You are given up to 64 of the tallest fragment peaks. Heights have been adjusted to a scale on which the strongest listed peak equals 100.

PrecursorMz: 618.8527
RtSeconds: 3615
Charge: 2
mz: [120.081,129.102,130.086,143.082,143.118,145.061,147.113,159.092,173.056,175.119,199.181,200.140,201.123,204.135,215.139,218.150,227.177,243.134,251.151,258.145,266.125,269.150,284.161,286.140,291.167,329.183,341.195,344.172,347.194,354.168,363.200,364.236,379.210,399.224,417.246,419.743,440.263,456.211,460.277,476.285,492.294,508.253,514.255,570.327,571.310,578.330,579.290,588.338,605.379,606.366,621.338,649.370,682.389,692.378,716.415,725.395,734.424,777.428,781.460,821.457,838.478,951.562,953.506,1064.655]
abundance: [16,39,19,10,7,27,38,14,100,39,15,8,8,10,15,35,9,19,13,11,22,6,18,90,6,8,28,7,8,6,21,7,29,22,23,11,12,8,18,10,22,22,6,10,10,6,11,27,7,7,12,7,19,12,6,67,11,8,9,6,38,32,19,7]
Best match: [+43.0058]-ELLIHQLEAK
Probability: 0.99
Molecular formula: C55H93N15O17
Precursor error: +2.8 ppm
Backbone bonds with an ion: 9 of 9
Source protein: Obscurin (OBSCN, Q5VST9)
Protein positions: 4125-4134
Measured neutral mass: 1235.691 Da
Matched peaks: 129.102 y1-H2O, 130.086 y1-NH3, 145.061 a1, 147.113 y1, 173.056 b1, 199.181 internal-LL-CO, 200.140 y2-H2O, 201.123 y2-NH3, 215.139 internal-LE-CO, 218.150 y2, 227.177 internal-LL, 243.134 internal-LE, 251.151 internal-IH, 258.145 a2, 266.125 internal-HQ, 286.140 b2, 329.183 y3-H2O, 347.194 y3, 363.200 y6^2, 364.236 internal-LIH, 379.210 internal-IHQ, 399.224 b3, 419.743 y7^2, 460.277 y4, 476.285 y8^2, 492.294 internal-LIHQ, 508.253 internal-HQLE, 570.327 y5-H2O, 571.310 y5-NH3, 588.338 y5, 649.370 b5, 725.395 y6, 777.428 b6, 821.457 y7-NH3, 838.478 y7, 951.562 y8, 1064.655 y9

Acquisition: The sample analysed here came from Homo sapiens. Conditions of this sample: clinical group: histologically normal; time: adult; material: esophagus; extract: basic reversed-phase peptide fractionation; method: basic reversed-phase fractionation, LTQ Orbitrap Elite; fraction: 11. Protease for the digest: trypsin. Fragmentation: HCD.